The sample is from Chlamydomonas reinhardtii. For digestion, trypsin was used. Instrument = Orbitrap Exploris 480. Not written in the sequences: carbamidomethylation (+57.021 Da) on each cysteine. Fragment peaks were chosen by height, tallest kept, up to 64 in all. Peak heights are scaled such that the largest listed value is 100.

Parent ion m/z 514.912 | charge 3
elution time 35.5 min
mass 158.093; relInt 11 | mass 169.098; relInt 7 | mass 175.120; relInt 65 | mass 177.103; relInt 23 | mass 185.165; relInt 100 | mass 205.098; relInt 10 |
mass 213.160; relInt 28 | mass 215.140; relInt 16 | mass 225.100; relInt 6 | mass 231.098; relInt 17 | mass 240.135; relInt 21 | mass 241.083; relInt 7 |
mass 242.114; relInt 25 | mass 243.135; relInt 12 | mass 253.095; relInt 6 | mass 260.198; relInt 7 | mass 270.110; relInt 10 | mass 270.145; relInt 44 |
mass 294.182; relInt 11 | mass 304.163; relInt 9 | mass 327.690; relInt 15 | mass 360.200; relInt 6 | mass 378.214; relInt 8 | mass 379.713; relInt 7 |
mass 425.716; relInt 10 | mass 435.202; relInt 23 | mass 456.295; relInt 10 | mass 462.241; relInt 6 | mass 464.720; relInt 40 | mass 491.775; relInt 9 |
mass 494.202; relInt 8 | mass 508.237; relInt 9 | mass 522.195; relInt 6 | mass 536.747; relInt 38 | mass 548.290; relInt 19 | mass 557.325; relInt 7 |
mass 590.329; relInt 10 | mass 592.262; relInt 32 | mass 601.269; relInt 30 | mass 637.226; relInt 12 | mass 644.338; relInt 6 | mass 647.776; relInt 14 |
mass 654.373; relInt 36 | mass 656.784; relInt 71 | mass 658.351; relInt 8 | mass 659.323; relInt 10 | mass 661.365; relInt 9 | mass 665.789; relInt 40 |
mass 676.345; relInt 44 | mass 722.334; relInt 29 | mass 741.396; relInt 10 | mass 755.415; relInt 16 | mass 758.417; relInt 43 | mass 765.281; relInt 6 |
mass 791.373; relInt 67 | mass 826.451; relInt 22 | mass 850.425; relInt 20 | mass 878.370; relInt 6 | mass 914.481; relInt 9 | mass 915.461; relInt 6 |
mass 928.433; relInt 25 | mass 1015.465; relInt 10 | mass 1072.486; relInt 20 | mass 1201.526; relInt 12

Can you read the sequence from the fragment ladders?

In neutral form, the 3+ precursor at m/z 514.912 has a mass of 1541.714 Da.

y ladder as read from the C-terminus, with water plus a proton (19.018) as the base:
y1 175.120: +156.102 = R
y2 304.163: +129.043 = E
y3 435.202: +131.039 = M
y4 548.290: +113.088 = L/I
y5 676.345: +128.055 = Q
y6 791.373: +115.028 = D
y7 928.433: +137.060 = H
y8 1015.465: +87.032 = S
y9 1072.486: +57.021 = G
y10 1201.526: +129.040 = E
Step from the last y ion to MH+: 341.20 = residues left unassigned

Result: [341.20 Da]EGSHDQLMER, incomplete where a mass is shown. Read L as L or I.

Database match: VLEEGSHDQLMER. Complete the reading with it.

The gap of 341.20 is VLE, calculated 341.195.
The peptide's calculated mass is 1541.714 Da.

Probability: 99%
Identified fragments: 175.120 = y(1) +R, 304.163 = y(2) +E, 435.202 = y(3) +M, 548.290 = y(4) +L, 676.345 = y(5) +Q, 791.373 = y(6) +D, 928.433 = y(7) +H, 464.720 = y(7) 2+, 1015.465 = y(8) +S, 508.237 = y(8) 2+, 1072.486 = y(9) +G, 536.747 = y(9) 2+, 1201.526 = y(10) +E, 601.269 = y(10) 2+, 665.789 = y(11) 2+ +E, 722.334 = y(12) 2+ +L, 213.160 = b(2) +VL, 158.093 = y(1)-NH3, 659.323 = y(5)-NH3, 592.262 = y(10)-H2O 2+, 656.784 = y(11)-H2O 2+, 185.165 = a(2), 215.140 = int LE-CO, 225.100 = int SH, 243.135 = int LE, 253.095 = int HD